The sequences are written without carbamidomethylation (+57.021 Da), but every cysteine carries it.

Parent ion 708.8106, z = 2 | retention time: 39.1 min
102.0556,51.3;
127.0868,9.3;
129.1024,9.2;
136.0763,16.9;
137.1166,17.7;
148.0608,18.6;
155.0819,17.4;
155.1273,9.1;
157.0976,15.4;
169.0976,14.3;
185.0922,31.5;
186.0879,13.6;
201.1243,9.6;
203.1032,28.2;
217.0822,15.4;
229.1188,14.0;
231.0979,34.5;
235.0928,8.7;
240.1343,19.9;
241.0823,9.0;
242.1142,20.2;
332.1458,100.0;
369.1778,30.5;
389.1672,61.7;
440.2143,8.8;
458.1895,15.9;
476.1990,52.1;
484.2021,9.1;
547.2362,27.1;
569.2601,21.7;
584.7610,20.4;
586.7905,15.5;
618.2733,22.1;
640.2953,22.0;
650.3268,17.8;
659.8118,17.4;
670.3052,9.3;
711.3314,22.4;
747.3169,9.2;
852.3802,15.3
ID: TEPAAEAEAASGPSE
How sure: 0.99
Formula: C57H89N15O27; Monoisotopic mass: 1415.6052 Da; Precursor error: +1.0 ppm; Protein: Eukaryotic translation initiation factor 3 subunit B (EIF3B, P55884); Location: 68-82; Species: Homo sapiens; Order not shown by the fragments: T1-E2, P3-A7
Fragment assignments:
- 332.1458: y3
- 389.1672: y4
- 476.1990: y5
- 102.0556: E immonium
- 231.0979: b2
- 185.0922: int PS
- 369.1778: int EPAA
- 203.1032: a2
- 547.2362: y6
- 618.2733: y7
- 569.2601: int PAAEAE
- 242.1142: int SGP
- 240.1343: int PAA
- 148.0608: y1
- 155.0819: int GP
- 458.1895: y5-H2O
- 157.0976: int PS-CO
- 217.0822: y2-H2O
- 852.3802: b9-H2O
- 169.0976: int PA
- 670.3052: b7
- 127.0868: int GP-CO
- 747.3169: y8
- 440.2143: int PAAEA
- 235.0928: y2

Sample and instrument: The specimen is from Homo sapiens. Sample details: strain: U2OS; material: cells; time: 2 h; extract: TiO2 phosphopeptide enrichment; method: SILAC; Q Exactive; fraction: TiO2 round 2, SCX fraction 01. Fragmentation type: HCD.